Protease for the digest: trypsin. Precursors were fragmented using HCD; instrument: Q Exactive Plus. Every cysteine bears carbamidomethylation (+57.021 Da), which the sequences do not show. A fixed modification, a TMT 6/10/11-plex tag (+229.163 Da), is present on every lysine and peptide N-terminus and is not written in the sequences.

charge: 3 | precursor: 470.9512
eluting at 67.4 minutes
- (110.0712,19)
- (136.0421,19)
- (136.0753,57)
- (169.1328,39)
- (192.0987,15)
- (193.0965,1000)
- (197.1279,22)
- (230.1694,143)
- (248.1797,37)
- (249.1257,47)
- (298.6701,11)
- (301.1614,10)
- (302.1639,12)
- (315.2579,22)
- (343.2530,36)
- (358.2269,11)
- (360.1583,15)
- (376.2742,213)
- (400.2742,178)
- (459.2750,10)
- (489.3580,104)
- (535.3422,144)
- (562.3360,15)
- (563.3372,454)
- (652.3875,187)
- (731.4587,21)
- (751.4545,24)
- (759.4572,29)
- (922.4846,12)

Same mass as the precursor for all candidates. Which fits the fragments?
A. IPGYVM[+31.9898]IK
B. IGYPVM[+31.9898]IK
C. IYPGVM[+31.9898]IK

Answer: B, IGYPVM[+31.9898]IK. Matched b and y ions: 7 for A, 9 for B and 7 for C.

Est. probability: 0.90
Annotation: b3 at 563.3372, y1 at 376.2742, y3 at 652.3875, b2 at 400.2742, a3 at 535.3422, whole tag at 230.1694, y2 at 489.3580, Imm-Y at 136.0753, internal-PV-28 at 169.1328, b1 at 343.2530, b5 at 759.4572, y4 at 751.4545, a1 at 315.2579, internal-PV at 197.1279, a5 at 731.4587, internal-PVM[+31.9898] at 360.1583, b6 at 922.4846